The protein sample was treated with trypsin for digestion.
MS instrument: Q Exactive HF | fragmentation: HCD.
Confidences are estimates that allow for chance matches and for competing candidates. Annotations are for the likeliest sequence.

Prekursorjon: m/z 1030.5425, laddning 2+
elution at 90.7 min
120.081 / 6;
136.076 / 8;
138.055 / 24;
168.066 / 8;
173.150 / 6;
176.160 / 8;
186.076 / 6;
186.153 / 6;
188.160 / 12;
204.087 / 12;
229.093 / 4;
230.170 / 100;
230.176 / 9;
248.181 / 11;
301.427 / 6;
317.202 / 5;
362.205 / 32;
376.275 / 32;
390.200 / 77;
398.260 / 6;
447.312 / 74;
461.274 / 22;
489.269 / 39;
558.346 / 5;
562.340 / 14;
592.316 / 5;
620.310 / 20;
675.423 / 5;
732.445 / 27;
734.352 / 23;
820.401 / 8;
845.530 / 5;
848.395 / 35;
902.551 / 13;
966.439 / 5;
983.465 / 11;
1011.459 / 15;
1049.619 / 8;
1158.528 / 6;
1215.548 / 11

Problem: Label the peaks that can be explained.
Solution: immonium F (120.081), immonium Y (136.076), int. NN (229.093), intact tag (230.170), a1 (362.205), y1 (376.275), b1 (390.200), y2 (447.312), a2 (461.274), b2 (489.269), y3 (562.340), a3 (592.316), b3 (620.310), y4 (675.423), y5 (732.445), b4 (734.352), a5 (820.401), y6 (845.530), b5 (848.395), y7 (902.551), a6 (983.465), b6 (1011.459), y8 (1049.619), b7 (1158.528), b8 (1215.548)

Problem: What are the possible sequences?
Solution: [+229.1629]-C[+57.0215]VMNNYFGIGLDAK[+229.1629]
Conf.: confident, 99%

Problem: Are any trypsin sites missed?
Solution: Missed sites: 0.

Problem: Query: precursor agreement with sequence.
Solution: theoretical_mz=1030.5391; error=+3.3 ppm.

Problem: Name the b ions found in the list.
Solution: b1, b2, b3, b4, b5, b6, b7 and b8.

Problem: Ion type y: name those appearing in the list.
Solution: y1, y2, y3, y4, y5, y6, y7 and y8.